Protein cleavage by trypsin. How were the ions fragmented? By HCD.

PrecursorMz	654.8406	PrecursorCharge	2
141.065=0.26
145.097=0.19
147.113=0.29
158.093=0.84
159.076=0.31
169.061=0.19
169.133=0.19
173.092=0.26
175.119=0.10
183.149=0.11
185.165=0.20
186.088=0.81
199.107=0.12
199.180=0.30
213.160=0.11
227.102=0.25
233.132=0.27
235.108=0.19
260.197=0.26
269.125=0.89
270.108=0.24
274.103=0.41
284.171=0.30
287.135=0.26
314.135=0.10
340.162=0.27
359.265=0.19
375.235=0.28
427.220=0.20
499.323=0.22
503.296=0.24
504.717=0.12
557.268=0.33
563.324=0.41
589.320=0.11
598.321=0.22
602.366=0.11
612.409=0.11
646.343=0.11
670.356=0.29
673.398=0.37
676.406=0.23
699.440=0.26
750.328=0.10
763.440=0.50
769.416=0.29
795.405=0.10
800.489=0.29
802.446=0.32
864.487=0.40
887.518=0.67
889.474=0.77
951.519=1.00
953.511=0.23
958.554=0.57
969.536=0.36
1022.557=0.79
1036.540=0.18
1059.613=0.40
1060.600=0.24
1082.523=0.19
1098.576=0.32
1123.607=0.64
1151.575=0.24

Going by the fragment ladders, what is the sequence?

Neutral mass 1307.667 Da (precursor m/z 654.8406, 2+).

y ladder from the C-terminus, baseline water + proton = 19.018:
y1 147.113: +128.095 = K
y2 260.197: +113.084 = L/I
y3 359.265: +99.068 = V
y5 563.324: +204.059 = possibly G + M(+15.99) (order not shown)
y6 676.406: +113.082 = L/I
y7 763.440: +87.034 = S
y8 864.487: +101.047 = T
y9 951.519: +87.032 = S
y10 1022.557: +71.038 = A
y11 1123.607: +101.050 = T
Going from the last y ion to the whole peptide (MH+): 185.07 = possibly A + N, or G + Q (order not shown)

b series, N-terminal end first, starting from the mass of a proton (1.007):
b2 186.088: +185.081 = possibly A + N, or G + Q (order not shown)
b3 287.135: +101.047 = T

Putting the steps together: <185.081>TASTSL<204.059>VLK. This is not a full sequence. Read L as L or I.

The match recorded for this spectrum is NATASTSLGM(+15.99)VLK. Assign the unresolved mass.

Gap 185.081 -> NA (185.080)
Gap 204.059 -> GM(+15.99) (204.057)
Total: 1307.676 Da calculated, 1307.667 Da from the precursor.

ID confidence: 90%
Assignments:
- 951.519: y9
- 269.125: b3-H2O
- 158.093: a2
- 186.088: b2
- 1022.557: y10
- 887.518: y9-CH4SO
- 1123.607: y11
- 958.554: y10-CH4SO
- 763.440: y7
- 563.324: y5
- 864.487: y8
- 159.076: internal-AS
- 147.113: y1
- 800.489: y8-CH4SO
- 340.162: b4-H2O
- 699.440: y7-CH4SO
- 287.135: b3
- 260.197: y2
- 173.092: internal-AT
- 141.065: internal-AS-H2O
- 270.108: b3-NH3
- 676.406: y6
- 499.323: y5-CH4SO
- 185.165: internal-VL-CO
- 145.097: internal-AT-CO
- 169.061: b2-NH3
- 359.265: y3
- 612.409: y6-CH4SO
- 213.160: internal-VL
Likely co-fragmented peptide: LPESLVLGTDHK (2+, m/z 654.86): y2 284.171, b4 427.220, y5 557.268, y6 670.356, y7 769.416, y9 969.536, y10 1098.576